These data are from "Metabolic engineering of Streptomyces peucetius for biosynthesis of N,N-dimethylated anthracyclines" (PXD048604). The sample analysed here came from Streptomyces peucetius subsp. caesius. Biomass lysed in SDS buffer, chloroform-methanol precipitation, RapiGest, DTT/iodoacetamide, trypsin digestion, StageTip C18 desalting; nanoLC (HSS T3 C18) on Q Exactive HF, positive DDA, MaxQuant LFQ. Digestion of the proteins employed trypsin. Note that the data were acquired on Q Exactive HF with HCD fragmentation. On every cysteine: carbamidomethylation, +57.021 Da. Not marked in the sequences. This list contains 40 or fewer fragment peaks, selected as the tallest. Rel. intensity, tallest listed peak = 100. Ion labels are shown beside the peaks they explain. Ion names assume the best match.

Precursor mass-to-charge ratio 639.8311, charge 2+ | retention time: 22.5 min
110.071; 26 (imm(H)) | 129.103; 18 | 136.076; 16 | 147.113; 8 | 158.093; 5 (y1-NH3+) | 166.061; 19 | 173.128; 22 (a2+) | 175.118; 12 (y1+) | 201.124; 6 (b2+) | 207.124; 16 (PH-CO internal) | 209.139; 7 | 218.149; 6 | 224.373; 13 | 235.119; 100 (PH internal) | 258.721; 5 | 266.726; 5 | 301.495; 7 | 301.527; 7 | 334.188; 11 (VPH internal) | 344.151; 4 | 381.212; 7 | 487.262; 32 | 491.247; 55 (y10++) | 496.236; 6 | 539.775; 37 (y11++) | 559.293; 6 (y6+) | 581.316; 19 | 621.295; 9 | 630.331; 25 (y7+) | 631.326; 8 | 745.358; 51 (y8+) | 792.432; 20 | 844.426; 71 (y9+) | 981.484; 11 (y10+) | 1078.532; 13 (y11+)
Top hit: TVPHVDAAANAGR [99%]
Modified residues: none | Elemental formula: C53H87N19O18 | Matched intensity: 68% | Cleavages seen: 7 of 12 | Taxon: Streptomyces peucetius